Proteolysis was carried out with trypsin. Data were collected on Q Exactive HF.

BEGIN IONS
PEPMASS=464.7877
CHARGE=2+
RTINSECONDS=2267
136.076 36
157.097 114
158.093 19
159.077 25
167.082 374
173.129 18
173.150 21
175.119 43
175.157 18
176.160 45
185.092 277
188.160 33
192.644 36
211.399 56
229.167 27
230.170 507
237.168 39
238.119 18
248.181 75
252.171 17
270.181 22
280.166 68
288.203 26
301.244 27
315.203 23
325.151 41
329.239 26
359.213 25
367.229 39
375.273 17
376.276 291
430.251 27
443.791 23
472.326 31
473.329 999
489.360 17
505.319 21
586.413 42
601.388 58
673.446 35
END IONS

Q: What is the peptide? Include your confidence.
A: SAPSIPK(tmt), confident, 99%

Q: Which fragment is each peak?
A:
- b2, 159.077
- tag ion, 230.170
- b3-H2O, 238.119
- b4-H2O, 325.151
- y1, 376.276
- y2, 473.329
- y3, 586.413
- y4, 673.446

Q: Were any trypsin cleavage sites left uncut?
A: Missed cleavages: none.